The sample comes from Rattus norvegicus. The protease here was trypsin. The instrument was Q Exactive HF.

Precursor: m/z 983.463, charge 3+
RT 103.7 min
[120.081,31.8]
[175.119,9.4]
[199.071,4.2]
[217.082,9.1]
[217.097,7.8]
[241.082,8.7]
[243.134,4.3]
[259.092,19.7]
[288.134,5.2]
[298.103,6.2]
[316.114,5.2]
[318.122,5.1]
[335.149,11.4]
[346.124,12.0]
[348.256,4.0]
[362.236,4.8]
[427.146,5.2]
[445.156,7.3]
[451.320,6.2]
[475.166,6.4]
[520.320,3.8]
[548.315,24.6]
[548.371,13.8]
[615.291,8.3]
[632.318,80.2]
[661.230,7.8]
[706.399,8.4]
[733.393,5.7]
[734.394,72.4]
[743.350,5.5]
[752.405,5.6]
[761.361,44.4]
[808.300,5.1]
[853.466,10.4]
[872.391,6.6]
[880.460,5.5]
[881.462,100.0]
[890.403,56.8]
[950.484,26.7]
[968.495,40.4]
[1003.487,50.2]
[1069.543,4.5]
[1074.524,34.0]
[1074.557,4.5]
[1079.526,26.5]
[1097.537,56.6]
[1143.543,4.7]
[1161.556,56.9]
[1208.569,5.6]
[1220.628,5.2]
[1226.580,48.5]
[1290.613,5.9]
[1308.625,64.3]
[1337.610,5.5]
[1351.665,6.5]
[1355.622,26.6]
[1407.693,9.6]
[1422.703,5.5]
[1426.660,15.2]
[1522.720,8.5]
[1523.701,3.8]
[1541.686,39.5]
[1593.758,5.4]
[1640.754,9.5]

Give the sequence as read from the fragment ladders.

The precursor at m/z 983.463 with charge 3+ has a neutral mass of 2947.367 Da.

y ladder as read from the C-terminus, with water plus a proton (19.018) as the base:
y1 175.119: +156.101 = R
y2 335.149: +160.030 = C(+57.02)
y 632.318: +297.169 = unidentified residues
y 761.361: +129.043 = E
y 890.403: +129.042 = E
y 1003.487: +113.084 = L/I
y 1074.524: +71.037 = A
y 1161.556: +87.032 = S
y 1308.625: +147.069 = F
y 1407.693: +99.068 = V
y 1522.720: +115.027 = D
y 1593.758: +71.038 = A
Between the last y ion and the whole peptide (MH+): 1354.62 = unidentified residues

b series (read from the N-terminus; start 1.007, a proton):
b1 362.236: +361.229 = G with the terminal +304.21
b2 548.315: +186.079 = W
b3 734.394: +186.079 = W
b4 881.462: +147.068 = F
b5 968.495: +87.033 = S
b6 1097.537: +129.042 = E
b7 1226.580: +129.043 = E
b8 1355.622: +129.042 = E
b9 1426.660: +71.038 = A
b10 1541.686: +115.026 = D
b11 1640.754: +99.068 = V

So far the sequence reads [TMTpro]-GWWFSEEEADVFSALEE<297.169>C[Carbamidomethyl]R, with masses in place of the unread parts. I and L are not distinguished.

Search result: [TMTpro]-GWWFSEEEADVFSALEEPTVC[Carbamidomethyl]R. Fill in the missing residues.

297.169: PTV, 297.169 by calculation
Whole peptide: calculated 2947.366 Da, measured 2947.367.

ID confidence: 0.99
Fragment ions:
120.081 → immonium F
175.119 → y1
199.071 → internal-SE-H2O
217.082 → internal-SE
241.082 → internal-EE-H2O
243.134 → internal-LE
259.092 → internal-EE
298.103 → internal-EAD-H2O
316.114 → internal-EAD
318.122 → y2-NH3
335.149 → y2
346.124 → internal-SEE
362.236 → b1
445.156 → internal-EEAD
475.166 → internal-SEEE
520.320 → a2
548.315 → b2
615.291 → y5-NH3
632.318 → y5
706.399 → a3
734.394 → b3
743.350 → y6-H2O
761.361 → y6
853.466 → a4
872.391 → y7-H2O
881.462 → b4
890.403 → y7
950.484 → b5-H2O
968.495 → b5
1003.487 → y8
1069.543 → a6
1074.524 → y9
1079.526 → b6-H2O
1097.537 → b6
1143.543 → y10-H2O
1161.556 → y10
1208.569 → b7-H2O
1226.580 → b7
1290.613 → y11-H2O
1308.625 → y11
1337.610 → b8-H2O
1355.622 → b8
1407.693 → y12
1426.660 → b9
1522.720 → y13
1541.686 → b10
1593.758 → y14
1640.754 → b11